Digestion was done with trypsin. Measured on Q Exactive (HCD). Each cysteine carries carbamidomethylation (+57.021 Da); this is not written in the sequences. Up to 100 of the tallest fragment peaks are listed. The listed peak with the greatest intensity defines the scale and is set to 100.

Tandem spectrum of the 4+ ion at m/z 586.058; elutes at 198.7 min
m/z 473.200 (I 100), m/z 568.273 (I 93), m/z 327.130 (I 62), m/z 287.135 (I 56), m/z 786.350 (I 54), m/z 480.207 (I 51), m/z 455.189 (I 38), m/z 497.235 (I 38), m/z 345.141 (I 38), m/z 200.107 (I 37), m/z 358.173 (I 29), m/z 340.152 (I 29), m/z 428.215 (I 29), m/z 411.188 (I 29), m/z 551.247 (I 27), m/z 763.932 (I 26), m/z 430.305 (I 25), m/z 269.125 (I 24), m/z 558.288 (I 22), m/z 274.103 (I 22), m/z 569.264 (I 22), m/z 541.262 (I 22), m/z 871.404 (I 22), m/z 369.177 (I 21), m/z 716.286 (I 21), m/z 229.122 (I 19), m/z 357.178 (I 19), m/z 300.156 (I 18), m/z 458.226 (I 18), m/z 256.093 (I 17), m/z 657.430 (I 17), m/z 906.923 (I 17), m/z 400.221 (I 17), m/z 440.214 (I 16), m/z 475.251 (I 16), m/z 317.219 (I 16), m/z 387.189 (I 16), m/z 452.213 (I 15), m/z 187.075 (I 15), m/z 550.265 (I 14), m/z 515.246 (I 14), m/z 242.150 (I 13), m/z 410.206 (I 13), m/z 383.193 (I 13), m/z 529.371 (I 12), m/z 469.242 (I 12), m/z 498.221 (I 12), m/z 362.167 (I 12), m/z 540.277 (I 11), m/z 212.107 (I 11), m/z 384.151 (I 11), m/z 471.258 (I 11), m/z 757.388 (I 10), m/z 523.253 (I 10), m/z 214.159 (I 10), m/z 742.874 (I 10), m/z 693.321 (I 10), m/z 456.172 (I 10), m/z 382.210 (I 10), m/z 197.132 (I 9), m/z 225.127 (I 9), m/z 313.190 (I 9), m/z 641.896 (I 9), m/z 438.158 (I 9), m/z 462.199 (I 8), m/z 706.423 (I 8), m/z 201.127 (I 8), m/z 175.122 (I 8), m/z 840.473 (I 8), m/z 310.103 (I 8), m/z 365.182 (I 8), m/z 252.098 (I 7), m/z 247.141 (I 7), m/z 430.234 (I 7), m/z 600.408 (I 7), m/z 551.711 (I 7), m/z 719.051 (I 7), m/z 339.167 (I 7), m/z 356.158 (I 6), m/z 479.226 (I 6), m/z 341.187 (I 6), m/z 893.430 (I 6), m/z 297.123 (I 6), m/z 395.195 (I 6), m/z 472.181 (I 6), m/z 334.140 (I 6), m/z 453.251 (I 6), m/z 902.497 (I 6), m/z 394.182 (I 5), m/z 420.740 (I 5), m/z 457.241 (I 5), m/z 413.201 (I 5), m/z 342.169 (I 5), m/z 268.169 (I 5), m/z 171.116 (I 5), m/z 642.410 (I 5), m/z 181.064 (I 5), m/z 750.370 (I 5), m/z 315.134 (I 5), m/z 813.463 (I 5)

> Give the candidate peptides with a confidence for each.
- ADDREEVDQ[Deamidated]LRAGDLGAVLGLK (95%)

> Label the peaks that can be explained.
317.219,y3
430.305,y4
529.371,y5
600.408,y6
657.430,y7
641.896,y13++
706.423,y14++
763.932,y15++
813.463,y16++
719.051,y20+++
757.388,y21+++
716.286,b6
786.350,b14++
871.404,b16++
906.923,b17++
274.103,a3

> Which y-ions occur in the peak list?
y3, y4, y5, y6, y7, y13, y14, y15, y16, y20 and y21.

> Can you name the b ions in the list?
b6, b14, b16 and b17.

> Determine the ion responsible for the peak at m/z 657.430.
Ion y7 is the peak at m/z 657.430: the last 7 residues (GAVLGLK), charge 1+.